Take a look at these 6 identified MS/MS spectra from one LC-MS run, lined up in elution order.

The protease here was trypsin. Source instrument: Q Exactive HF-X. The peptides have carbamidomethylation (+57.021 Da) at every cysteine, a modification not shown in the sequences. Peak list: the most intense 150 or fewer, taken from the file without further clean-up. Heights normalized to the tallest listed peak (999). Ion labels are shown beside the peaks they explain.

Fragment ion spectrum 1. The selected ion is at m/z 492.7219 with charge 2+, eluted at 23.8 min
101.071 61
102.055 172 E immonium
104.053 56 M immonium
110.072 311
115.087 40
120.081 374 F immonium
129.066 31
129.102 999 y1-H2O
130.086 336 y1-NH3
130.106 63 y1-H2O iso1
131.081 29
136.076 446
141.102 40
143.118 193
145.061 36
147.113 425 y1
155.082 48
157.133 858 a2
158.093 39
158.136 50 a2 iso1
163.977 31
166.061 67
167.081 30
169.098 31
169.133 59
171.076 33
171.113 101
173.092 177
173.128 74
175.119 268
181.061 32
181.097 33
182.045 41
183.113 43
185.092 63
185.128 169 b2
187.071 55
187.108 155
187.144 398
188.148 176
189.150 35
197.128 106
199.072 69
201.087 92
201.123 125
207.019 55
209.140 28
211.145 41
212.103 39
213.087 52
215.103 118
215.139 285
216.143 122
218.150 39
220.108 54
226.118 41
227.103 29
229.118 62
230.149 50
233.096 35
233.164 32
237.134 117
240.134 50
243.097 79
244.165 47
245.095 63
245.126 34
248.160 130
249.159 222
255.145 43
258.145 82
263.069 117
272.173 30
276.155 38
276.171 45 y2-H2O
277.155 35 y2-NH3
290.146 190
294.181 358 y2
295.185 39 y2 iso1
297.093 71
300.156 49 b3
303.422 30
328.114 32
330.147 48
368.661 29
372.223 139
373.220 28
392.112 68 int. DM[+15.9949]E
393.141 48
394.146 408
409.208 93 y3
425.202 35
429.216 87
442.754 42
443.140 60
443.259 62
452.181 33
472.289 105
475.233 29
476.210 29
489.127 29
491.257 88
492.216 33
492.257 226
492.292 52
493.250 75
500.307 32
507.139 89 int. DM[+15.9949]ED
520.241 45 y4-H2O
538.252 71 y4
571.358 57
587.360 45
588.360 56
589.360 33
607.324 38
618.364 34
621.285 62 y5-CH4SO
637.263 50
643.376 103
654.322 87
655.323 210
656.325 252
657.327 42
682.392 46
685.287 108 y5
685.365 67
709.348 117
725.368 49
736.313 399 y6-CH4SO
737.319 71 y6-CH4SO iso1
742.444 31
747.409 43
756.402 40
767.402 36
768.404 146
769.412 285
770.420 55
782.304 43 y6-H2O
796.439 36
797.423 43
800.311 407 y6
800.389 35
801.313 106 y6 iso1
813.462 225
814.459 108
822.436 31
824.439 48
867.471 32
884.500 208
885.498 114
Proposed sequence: ALDM[+15.9949]EDFK
Est. probability: 99%
Calculated monoisotopic mass: 983.4270 Da | Bond coverage: 6 of 7 | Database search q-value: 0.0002 | Precursor neutral mass: 983.429 Da

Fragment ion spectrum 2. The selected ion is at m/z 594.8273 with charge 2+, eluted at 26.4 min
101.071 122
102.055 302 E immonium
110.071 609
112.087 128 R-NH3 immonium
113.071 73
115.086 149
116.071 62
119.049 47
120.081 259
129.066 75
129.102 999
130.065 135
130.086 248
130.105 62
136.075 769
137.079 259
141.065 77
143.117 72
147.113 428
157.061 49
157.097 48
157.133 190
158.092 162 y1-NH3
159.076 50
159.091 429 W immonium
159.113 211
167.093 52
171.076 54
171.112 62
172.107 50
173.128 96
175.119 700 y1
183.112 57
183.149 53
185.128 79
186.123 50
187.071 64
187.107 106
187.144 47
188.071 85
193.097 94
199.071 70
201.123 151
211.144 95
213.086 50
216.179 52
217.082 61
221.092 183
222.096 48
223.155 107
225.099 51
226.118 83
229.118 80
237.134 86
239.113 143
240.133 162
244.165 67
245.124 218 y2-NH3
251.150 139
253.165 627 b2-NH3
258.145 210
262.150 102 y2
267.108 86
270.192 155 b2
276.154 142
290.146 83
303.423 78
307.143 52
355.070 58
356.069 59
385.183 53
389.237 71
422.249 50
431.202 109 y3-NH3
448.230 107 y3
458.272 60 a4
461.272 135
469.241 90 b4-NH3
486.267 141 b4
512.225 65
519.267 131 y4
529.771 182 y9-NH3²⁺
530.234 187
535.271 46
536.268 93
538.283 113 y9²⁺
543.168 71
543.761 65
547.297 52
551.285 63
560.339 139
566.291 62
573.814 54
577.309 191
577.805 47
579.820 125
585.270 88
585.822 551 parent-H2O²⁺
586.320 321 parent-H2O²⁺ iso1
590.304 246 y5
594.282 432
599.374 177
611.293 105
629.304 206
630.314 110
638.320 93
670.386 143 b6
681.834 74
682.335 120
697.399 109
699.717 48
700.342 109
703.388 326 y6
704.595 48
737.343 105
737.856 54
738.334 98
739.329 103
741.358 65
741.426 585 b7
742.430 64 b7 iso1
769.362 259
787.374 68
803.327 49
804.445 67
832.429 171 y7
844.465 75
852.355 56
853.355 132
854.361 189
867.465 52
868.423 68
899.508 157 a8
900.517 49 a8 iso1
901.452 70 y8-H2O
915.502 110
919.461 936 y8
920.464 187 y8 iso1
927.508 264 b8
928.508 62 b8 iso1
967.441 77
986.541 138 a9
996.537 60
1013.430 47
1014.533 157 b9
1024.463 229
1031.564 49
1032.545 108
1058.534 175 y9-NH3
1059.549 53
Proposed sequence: LRSELAAWSR
Est. probability: 99%
Calculated monoisotopic mass: 1187.6411 Da | Bond coverage: 9 of 9 | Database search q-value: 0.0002 | Precursor neutral mass: 1187.640 Da

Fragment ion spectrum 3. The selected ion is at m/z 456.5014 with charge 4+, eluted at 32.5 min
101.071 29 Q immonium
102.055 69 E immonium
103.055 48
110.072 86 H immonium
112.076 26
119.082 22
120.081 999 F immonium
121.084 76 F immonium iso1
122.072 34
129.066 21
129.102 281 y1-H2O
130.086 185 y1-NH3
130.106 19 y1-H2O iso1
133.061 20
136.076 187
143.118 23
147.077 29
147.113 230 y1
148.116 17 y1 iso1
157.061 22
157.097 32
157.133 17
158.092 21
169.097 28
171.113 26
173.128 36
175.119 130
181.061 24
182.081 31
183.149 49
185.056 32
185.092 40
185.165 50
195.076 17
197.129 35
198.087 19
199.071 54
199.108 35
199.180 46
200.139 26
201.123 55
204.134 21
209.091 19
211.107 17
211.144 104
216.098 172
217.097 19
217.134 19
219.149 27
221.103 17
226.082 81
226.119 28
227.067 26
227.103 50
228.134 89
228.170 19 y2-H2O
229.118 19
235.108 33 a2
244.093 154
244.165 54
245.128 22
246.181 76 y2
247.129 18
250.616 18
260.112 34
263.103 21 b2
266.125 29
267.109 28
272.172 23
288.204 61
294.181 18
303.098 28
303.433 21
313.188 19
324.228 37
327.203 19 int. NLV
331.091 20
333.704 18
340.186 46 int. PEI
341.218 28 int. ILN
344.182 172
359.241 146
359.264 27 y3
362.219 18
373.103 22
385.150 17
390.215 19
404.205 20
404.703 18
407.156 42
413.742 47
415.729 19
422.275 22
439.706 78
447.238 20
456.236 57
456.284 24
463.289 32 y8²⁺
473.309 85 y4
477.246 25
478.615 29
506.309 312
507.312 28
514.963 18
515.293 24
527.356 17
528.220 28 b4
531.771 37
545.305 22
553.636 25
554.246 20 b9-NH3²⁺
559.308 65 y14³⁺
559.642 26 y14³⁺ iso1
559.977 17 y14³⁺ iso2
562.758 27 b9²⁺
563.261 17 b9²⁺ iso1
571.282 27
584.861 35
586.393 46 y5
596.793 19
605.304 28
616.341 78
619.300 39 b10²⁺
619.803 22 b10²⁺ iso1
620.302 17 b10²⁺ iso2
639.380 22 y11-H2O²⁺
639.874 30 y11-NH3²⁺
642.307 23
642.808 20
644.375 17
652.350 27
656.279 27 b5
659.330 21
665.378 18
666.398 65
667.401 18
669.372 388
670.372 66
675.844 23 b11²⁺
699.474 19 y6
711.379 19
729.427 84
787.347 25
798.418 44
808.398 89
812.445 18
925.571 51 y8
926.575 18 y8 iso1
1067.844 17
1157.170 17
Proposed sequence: FDQHQNKPEILNLVK
Est. probability: 99%
Calculated monoisotopic mass: 1821.9737 Da | Bond coverage: 11 of 14 | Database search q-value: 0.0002 | Precursor neutral mass: 1821.976 Da

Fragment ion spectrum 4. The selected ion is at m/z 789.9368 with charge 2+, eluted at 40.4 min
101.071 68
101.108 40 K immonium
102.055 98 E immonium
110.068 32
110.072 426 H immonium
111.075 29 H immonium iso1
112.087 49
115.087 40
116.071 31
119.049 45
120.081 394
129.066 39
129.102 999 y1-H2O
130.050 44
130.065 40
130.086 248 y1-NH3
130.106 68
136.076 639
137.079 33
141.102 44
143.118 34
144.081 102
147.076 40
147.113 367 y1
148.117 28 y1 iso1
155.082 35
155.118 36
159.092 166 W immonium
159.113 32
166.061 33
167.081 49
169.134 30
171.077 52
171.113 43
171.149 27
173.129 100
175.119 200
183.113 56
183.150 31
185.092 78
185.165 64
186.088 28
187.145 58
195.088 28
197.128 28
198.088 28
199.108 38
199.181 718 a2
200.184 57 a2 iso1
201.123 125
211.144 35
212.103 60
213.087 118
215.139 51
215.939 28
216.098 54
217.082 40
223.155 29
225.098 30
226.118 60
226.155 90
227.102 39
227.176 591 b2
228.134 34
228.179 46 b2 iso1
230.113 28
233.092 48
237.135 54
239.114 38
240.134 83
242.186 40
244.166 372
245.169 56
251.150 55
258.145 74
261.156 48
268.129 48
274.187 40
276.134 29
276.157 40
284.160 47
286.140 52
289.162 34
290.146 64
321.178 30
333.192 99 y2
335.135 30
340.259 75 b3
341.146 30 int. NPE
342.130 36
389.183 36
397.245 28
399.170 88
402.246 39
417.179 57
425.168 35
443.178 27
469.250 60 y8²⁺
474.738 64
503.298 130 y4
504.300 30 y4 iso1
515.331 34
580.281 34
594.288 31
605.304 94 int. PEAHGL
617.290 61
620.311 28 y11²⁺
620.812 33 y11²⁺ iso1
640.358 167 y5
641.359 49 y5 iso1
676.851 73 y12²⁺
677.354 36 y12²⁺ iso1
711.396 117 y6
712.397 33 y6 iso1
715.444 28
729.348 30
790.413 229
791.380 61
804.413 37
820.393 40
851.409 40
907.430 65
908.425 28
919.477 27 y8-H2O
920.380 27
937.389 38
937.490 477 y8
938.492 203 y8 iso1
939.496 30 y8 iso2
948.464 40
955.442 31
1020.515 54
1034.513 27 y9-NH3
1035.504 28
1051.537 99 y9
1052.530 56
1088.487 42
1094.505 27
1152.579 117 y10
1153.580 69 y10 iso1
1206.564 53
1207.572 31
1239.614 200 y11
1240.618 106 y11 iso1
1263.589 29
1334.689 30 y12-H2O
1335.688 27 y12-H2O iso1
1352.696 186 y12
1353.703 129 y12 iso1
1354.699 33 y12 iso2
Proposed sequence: LILSTNPEAHGLWK
Est. probability: 99%
Calculated monoisotopic mass: 1577.8566 Da | Bond coverage: 10 of 13 | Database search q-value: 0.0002 | Precursor neutral mass: 1577.859 Da

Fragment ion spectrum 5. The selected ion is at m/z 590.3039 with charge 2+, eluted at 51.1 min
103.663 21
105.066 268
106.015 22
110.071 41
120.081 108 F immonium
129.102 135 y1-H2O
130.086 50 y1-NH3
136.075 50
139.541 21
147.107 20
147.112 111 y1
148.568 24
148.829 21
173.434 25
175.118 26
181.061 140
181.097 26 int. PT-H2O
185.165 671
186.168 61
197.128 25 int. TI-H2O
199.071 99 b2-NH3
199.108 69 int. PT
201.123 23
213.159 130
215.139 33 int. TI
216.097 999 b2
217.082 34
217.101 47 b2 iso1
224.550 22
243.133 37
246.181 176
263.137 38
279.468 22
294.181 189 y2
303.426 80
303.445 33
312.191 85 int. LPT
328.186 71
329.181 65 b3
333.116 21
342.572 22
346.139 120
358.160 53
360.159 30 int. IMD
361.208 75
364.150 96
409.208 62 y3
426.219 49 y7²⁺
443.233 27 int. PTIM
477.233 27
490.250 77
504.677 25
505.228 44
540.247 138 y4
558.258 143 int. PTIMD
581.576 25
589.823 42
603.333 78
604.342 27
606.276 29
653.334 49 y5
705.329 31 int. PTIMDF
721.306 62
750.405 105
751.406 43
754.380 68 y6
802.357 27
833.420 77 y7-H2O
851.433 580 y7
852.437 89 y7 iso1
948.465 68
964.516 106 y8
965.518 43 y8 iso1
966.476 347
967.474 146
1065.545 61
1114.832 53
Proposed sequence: SQLPTIMDFK
Est. probability: 90%
Calculated monoisotopic mass: 1178.6005 Da | Bond coverage: 8 of 9 | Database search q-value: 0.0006 | Precursor neutral mass: 1178.593 Da
Likely interfering peptide: LVDTFLEDVK (2+, m/z 589.82): b2 213.159, y2 246.181, b3 328.186, y3 361.208, y4 490.250, y5 603.333, y6 750.405, y8 966.476, y9 1065.545

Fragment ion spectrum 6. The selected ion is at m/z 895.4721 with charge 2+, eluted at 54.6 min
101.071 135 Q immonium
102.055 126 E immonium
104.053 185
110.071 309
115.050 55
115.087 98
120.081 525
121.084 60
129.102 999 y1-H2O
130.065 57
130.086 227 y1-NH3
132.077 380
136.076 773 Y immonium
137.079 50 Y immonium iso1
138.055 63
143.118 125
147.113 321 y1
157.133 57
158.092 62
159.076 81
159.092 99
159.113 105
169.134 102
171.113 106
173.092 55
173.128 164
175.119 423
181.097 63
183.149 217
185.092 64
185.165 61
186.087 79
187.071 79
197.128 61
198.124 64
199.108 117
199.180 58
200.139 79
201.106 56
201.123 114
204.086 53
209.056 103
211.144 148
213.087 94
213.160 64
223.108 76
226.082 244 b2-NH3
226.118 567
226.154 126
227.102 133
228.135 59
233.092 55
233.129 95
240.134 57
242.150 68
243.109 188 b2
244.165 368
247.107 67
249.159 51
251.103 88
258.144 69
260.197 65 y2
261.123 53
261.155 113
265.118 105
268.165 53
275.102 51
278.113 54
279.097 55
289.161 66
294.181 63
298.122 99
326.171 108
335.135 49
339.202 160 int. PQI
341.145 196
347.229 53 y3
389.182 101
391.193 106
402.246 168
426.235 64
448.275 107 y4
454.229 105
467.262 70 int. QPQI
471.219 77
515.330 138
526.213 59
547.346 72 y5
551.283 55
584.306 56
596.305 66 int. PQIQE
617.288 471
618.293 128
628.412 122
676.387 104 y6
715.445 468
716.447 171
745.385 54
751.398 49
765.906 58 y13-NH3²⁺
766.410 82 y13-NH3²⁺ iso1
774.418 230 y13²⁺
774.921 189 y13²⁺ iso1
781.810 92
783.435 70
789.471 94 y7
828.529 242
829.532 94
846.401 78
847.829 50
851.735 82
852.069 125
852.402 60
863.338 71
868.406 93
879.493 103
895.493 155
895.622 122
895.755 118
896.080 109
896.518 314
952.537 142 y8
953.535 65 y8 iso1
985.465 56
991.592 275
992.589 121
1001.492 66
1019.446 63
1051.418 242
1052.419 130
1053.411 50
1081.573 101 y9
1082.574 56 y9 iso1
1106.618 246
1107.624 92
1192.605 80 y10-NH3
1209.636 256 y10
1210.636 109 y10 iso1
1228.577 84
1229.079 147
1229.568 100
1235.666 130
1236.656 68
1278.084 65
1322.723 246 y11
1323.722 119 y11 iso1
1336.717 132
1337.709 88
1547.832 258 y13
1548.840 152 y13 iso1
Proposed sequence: NQPQIQEYLEVTSLK
Est. probability: 99%
Calculated monoisotopic mass: 1788.9258 Da | Bond coverage: 12 of 14 | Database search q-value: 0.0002 | Precursor neutral mass: 1788.930 Da